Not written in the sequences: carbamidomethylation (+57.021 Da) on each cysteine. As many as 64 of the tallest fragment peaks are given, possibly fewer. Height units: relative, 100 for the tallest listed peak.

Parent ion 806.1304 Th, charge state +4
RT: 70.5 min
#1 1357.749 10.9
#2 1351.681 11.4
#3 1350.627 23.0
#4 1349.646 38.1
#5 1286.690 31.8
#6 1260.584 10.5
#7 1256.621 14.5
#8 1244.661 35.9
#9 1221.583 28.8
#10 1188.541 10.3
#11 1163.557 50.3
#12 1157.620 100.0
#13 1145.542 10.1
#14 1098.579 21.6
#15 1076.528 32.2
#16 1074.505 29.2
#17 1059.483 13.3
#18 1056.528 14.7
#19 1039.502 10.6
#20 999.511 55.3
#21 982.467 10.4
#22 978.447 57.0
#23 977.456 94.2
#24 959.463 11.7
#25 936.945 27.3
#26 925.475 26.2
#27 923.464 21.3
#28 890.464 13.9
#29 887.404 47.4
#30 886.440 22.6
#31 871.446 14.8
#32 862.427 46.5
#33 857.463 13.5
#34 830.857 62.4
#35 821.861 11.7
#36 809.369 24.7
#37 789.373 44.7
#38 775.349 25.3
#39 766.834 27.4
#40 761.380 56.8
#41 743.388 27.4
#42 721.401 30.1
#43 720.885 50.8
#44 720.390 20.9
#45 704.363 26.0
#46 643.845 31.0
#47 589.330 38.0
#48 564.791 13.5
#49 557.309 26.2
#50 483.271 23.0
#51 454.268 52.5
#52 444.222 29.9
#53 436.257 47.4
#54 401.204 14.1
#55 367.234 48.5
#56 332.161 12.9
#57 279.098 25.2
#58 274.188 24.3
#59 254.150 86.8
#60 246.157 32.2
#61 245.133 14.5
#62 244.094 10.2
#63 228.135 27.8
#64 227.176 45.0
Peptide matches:
- SDSFKHDEIEAGTDQIVWSVDTGDTIEAR | 99%
Modifications: none | Monoisotopic mass: 3220.4796 Da | Backbone bonds with an ion: 14 of 28 | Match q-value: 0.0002 | Residues the ladder does not order: S1-H6, D7-I9, E10-D14, T25-E27, A28-R29
Labelled peaks:
#1 1357.749 10.9 ?
#2 1351.681 11.4 ?
#3 1350.627 23.0 ?
#4 1349.646 38.1 y12
#5 1286.690 31.8 ?
#6 1260.584 10.5 y23++
#7 1256.621 14.5 ?
#8 1244.661 35.9 ?
#9 1221.583 28.8 ?
#10 1188.541 10.3 ?
#11 1163.557 50.3 y11
#12 1157.620 100.0 ?
#13 1145.542 10.1 y11-H2O
#14 1098.579 21.6 ?
#15 1076.528 32.2 y10
#16 1074.505 29.2 precursor+++
#17 1059.483 13.3 b9
#18 1056.528 14.7 ?
#19 1039.502 10.6 ?
#20 999.511 55.3 ?
#21 982.467 10.4 ?
#22 978.447 57.0 ?
#23 977.456 94.2 y9
#24 959.463 11.7 ?
#25 936.945 27.3 b17++
#26 925.475 26.2 ?
#27 923.464 21.3 ?
#28 890.464 13.9 ?
#29 887.404 47.4 b16++
#30 886.440 22.6 ?
#31 871.446 14.8 ?
#32 862.427 46.5 y8
#33 857.463 13.5 ?
#34 830.857 62.4 b15++
#35 821.861 11.7 b15-H2O++
#36 809.369 24.7 ?
#37 789.373 44.7 ?
#38 775.349 25.3 ?
#39 766.834 27.4 b14++
#40 761.380 56.8 y7
#41 743.388 27.4 ?
#42 721.401 30.1 ?
#43 720.885 50.8 ?
#44 720.390 20.9 ?
#45 704.363 26.0 y6
#46 643.845 31.0 ?
#47 589.330 38.0 y5
#48 564.791 13.5 ?
#49 557.309 26.2 ?
#50 483.271 23.0 ?
#51 454.268 52.5 ?
#52 444.222 29.9 ?
#53 436.257 47.4 ?
#54 401.204 14.1 ?
#55 367.234 48.5 ?
#56 332.161 12.9 ?
#57 279.098 25.2 ?
#58 274.188 24.3 ?
#59 254.150 86.8 ?
#60 246.157 32.2 y2
#61 245.133 14.5 ?
#62 244.094 10.2 ?
#63 228.135 27.8 ?
#64 227.176 45.0 ?

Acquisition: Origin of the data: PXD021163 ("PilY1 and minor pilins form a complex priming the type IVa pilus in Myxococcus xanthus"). Source organism: Myxococcus xanthus DK 1622. The sample: strain: DK1622 derivative. Digestion protease: trypsin. MS/MS acquired on Q Exactive.